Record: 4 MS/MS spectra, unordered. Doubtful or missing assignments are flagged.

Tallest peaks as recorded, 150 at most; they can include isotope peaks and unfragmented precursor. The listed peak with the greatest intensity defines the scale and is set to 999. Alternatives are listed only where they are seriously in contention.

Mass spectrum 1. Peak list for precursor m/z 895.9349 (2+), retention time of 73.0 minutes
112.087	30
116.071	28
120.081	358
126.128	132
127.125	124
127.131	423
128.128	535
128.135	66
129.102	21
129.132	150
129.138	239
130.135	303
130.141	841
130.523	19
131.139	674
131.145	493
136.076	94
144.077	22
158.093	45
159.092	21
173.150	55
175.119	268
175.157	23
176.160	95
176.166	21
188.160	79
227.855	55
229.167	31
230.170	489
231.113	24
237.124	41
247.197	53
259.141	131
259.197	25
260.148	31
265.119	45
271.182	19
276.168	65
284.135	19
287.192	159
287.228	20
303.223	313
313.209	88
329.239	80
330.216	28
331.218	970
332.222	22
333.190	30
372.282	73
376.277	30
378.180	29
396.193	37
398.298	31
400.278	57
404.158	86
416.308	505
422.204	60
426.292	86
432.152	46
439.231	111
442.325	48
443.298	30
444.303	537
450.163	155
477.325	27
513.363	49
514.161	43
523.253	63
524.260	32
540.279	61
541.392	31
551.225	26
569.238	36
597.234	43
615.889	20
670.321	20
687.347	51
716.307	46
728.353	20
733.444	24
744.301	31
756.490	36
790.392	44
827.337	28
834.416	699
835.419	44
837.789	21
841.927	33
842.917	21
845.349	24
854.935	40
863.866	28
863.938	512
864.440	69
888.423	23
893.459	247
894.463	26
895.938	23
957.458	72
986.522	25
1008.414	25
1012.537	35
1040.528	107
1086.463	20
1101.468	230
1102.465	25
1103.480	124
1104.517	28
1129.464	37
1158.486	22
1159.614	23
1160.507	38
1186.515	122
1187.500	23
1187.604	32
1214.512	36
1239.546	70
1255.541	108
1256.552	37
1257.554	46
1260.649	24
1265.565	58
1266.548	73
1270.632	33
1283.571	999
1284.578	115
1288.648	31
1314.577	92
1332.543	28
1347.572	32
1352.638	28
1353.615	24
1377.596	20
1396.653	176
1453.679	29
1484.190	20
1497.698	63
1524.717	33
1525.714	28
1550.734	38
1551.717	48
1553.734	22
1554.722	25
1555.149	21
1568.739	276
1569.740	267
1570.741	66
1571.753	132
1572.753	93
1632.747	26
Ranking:
1) (tmt)-TIPM(ox)D(-h2o)GDFFTYTR: toss-up
2) (tmt)-TIPM(ox)DGD(-h2o)FFTYTR: toss-up
What each peak is, assuming the first: 112.087 Imm-R-NH3 | 120.081 Imm-F | 126.128 tag reporter | 127.125 tag reporter | 127.131 tag reporter | 128.128 tag reporter | 128.135 tag reporter | 129.132 tag reporter | 129.138 tag reporter | 130.135 tag reporter | 130.141 tag reporter | 131.139 tag reporter | 131.145 tag reporter | 136.076 Imm-Y | 158.093 y1-NH3 | 175.119 y1 | 230.170 cleaved tag | 237.124 internal TY-CO | 259.141 y2-NH3 | 265.119 internal TY | 276.168 y2 | 303.223 a1 | 331.218 b1 | 332.222 b1 M+1 | 378.180 internal FFT-H2O | 396.193 internal FFT | 416.308 a2 | 422.204 y3-NH3 | 426.292 b2-H2O | 439.231 y3 | 444.303 b2 | 513.363 a3 | 514.161 internal PM(ox)D(-h2o)GD | 523.253 y4-NH3 | 524.260 y4-NH3 M+1 | 540.279 y4 | 670.321 y5-NH3 | 687.347 y5 | 834.416 y6 | 835.419 y6 M+1 | 863.938 prec-CH4SO++ | 864.440 prec-CH4SO++ M+1 | 893.459 b7-CH4SO | 894.463 b7-CH4SO M+1 | 895.938 prec++ | 957.458 b7 | 1040.528 b8-CH4SO | 1086.463 y9-NH3 | 1103.480 y9 | 1104.517 b8 | 1186.515 y10-CH4SO | 1187.604 b9-CH4SO | 1283.571 y11-CH4SO | 1284.578 y11-CH4SO M+1 | 1288.648 b10-CH4SO | 1347.572 y11 | 1352.638 b10 | 1396.653 y12-CH4SO | 1497.698 b11-H2O

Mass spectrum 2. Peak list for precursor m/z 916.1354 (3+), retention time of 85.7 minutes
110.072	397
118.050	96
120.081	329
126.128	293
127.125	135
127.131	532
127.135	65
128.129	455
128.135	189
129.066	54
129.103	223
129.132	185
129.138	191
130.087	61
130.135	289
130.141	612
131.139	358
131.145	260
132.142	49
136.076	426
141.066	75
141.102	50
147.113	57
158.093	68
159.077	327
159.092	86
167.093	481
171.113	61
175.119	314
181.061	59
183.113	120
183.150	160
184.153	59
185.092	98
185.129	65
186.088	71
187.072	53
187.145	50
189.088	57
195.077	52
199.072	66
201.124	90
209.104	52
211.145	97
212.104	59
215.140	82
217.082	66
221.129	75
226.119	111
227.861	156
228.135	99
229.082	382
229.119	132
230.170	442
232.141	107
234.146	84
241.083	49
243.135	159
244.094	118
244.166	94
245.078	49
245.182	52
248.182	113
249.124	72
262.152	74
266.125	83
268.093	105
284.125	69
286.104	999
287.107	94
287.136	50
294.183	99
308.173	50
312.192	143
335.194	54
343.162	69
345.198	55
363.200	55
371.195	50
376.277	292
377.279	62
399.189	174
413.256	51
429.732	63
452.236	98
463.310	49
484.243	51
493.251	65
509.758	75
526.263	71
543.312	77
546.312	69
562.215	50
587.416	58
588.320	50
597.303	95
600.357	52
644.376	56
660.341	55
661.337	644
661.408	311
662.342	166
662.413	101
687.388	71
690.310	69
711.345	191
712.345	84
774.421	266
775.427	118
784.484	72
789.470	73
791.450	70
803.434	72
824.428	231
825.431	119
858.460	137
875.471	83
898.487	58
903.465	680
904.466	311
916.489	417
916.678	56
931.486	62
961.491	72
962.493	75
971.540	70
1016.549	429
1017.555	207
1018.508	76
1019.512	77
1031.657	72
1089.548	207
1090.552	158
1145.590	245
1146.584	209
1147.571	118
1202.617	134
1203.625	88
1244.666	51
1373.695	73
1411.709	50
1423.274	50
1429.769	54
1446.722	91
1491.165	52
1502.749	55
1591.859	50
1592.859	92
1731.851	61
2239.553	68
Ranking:
1) (tmt)-SQTDLELEVENLGAH(cam)LNAYTSR: likely
What each peak is: 110.072 Imm-H | 126.128 tag reporter | 127.125 tag reporter | 127.131 tag reporter | 127.135 tag reporter | 128.129 tag reporter | 128.135 tag reporter | 129.132 tag reporter | 129.138 tag reporter | 130.135 tag reporter | 130.141 tag reporter | 131.139 tag reporter | 131.145 tag reporter | 132.142 tag reporter M+1 | 136.076 Imm-Y | 158.093 y1-NH3 | 175.119 y1 | 230.170 cleaved tag | 262.152 y2 | 343.162 internal VEN | 363.200 y3 | 493.251 internal AH(cam)LN | 509.758 y8++ | 526.263 y4 | 546.312 b3 | 597.303 y5 | 661.337 b4 | 662.342 b4 M+1 | 711.345 y6 | 712.345 y6 M+1 | 774.421 b5 | 775.427 b5 M+1 | 824.428 y7 | 825.431 y7 M+1 | 875.471 a6 | 903.465 b6 | 904.466 b6 M+1 | 1016.549 b7 | 1017.555 b7 M+1 | 1018.508 y8 | 1019.512 y8 M+1 | 1089.548 y9 | 1090.552 y9 M+1 | 1145.590 b8 | 1146.584 b8 M+1 | 1244.666 b9 | 1373.695 b10 | 1502.749 y13

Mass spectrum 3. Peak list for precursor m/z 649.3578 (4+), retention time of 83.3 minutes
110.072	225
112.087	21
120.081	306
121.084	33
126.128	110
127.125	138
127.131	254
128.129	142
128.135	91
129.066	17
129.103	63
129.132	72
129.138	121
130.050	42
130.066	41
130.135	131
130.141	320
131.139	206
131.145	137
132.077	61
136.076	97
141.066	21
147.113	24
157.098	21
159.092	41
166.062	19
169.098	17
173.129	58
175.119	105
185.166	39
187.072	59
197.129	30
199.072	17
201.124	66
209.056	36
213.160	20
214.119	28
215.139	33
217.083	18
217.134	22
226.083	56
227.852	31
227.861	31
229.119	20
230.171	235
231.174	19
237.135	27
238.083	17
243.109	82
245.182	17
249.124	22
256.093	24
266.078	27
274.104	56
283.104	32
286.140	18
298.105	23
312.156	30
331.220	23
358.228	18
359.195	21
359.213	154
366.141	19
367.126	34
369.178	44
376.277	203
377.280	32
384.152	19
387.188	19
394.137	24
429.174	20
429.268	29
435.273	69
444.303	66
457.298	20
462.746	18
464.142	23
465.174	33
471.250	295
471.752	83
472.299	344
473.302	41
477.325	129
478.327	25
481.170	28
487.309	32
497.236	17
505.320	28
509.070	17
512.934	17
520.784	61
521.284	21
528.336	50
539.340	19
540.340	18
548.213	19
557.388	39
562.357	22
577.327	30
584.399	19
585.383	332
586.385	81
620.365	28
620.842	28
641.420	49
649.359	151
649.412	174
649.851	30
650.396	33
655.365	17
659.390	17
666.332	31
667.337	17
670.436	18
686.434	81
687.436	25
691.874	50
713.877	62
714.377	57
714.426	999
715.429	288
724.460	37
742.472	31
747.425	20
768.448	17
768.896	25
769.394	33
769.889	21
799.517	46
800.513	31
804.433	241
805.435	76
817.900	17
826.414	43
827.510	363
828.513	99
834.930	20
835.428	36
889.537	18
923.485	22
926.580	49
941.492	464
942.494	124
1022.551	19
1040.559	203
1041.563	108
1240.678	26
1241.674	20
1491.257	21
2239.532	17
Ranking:
1) (tmt)-ELIEIVNQGESIVHD(-h2o)TETK(tmt): likely
2) (tmt)-ELIEIVNQGESIVHDT(-h2o)ETK(tmt): long shot
3) (tmt)-ELIEIVNQGESIVHDTE(-h2o)TK(tmt): long shot
What each peak is, assuming the first: 110.072 Imm-H | 126.128 tag reporter | 127.125 tag reporter | 127.131 tag reporter | 128.129 tag reporter | 128.135 tag reporter | 129.132 tag reporter | 129.138 tag reporter | 130.135 tag reporter | 130.141 tag reporter | 131.139 tag reporter | 131.145 tag reporter | 173.129 internal SI-CO | 185.166 internal IV-CO | 187.072 internal GE | 199.072 internal D(-h2o)T | 201.124 internal SI | 213.160 internal IV | 214.119 internal VN | 217.083 internal ES | 230.171 cleaved tag | 231.174 cleaved tag M+1 | 237.135 internal VH | 243.109 internal NQ | 256.093 internal GES-H2O | 274.104 internal GES | 331.220 a1 | 359.213 b1 | 376.277 y1 | 377.280 y1 M+1 | 387.188 internal GESI | 429.174 internal NQGE | 444.303 a2 | 465.174 internal HD(-h2o)TE | 471.250 y6++ | 471.752 y6++ M+1 | 472.299 b2 | 473.302 b2 M+1 | 477.325 y2 | 478.327 y2 M+1 | 520.784 y7++ | 521.284 y7++ M+1 | 557.388 a3 | 577.327 y8++ | 585.383 b3 | 586.385 b3 M+1 | 620.842 y9++ | 649.359 prec++++ | 686.434 a4 | 687.436 a4 M+1 | 713.877 y11++ | 714.377 y11++ M+1 | 714.426 b4 | 715.429 b4 M+1 | 768.896 y12-H2O++ | 769.394 y12-NH3++ | 769.889 y12-NH3++ M+1 | 799.517 a5 | 800.513 a5 M+1 | 804.433 y5 | 805.435 y5 M+1 | 826.414 y13-NH3++ | 827.510 b5 | 828.513 b5 M+1 | 834.930 y13++ | 835.428 y13++ M+1 | 923.485 y6-H2O | 926.580 b6 | 941.492 y6 | 942.494 y6 M+1 | 1022.551 y7-H2O | 1040.559 y7 | 1041.563 y7 M+1 | 1240.678 y9 | 1241.674 y9 M+1

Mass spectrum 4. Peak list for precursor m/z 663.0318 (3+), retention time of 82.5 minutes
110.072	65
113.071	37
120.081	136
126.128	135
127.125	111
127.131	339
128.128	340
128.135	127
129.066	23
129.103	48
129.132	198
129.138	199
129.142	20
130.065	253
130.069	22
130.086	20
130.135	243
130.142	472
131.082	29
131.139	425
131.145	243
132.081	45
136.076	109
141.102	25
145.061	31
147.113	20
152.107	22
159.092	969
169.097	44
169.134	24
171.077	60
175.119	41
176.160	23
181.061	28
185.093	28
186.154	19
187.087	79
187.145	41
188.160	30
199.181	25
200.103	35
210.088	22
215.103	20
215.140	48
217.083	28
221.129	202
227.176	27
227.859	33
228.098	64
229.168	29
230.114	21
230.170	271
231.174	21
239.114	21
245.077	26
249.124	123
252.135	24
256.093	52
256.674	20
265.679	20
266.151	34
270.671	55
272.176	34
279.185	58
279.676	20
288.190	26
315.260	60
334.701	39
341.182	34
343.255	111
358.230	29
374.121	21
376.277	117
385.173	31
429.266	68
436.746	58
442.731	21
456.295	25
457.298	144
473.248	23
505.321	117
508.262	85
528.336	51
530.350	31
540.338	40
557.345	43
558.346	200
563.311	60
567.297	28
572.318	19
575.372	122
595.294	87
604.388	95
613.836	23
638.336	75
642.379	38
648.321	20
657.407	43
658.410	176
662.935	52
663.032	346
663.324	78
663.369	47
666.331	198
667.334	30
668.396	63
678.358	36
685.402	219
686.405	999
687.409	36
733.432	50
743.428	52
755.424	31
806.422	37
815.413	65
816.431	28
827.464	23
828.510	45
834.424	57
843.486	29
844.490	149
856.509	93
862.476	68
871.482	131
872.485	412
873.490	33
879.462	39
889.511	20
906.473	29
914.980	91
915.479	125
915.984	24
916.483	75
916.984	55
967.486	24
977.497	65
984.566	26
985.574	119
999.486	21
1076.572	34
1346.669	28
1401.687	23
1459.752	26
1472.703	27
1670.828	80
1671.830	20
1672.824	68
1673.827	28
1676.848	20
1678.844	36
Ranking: unidentified

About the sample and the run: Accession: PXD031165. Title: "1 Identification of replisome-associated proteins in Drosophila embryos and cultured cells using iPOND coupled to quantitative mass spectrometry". Organism of origin: Drosophila melanogaster. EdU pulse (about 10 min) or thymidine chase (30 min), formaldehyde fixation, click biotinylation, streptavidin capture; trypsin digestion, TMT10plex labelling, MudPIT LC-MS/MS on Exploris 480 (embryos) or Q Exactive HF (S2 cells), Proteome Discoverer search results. Proteins were cut into peptides with trypsin. Which fragmentation method? HCD.